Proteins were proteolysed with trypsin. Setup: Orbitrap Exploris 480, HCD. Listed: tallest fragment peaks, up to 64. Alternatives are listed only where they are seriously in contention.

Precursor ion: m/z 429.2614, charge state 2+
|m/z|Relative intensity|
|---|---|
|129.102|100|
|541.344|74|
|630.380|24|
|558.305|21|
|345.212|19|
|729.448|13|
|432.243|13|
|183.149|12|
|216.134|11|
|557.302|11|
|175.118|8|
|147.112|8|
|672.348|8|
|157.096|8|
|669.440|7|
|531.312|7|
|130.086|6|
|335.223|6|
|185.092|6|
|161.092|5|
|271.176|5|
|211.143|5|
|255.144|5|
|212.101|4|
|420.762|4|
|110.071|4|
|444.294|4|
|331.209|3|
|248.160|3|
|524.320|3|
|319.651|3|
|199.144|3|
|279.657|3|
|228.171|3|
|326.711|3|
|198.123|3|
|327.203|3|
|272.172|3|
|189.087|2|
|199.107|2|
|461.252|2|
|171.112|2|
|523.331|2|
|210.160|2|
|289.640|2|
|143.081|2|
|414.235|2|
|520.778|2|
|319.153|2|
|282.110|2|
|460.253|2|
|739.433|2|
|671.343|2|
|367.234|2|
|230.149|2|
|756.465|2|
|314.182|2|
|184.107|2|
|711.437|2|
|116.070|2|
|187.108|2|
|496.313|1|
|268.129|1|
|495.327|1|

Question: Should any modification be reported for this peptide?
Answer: No, there is none to report.

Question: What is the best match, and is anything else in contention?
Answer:
- TSKPIGVR [confident, 99%]

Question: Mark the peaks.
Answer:
175.118: y(1)+
331.209: y(3)+
444.294: y(4)+
541.344: y(5)+
271.176: y(5)++
669.440: y(6)+
335.223: y(6)++
756.465: y(7)+
189.087: b(2)+
414.235: b(4)+
314.182: y(3)-NH3+
524.320: y(5)-NH3+
326.711: y(6)-NH3++
199.107: b(4)-NH3++
161.092: a(2)+
367.234: int. PIGV
Another precursor seems to contribute: KVVVSPTK, 2+, precursor 429.28. Ions: y(1)+ 147.112, b(2)+ 228.171, y(2)+ 248.160, y(3)+ 345.212, y(4)+ 432.243, y(5)+ 531.312, y(6)+ 630.380, b(7)+ 711.437, y(7)+ 729.448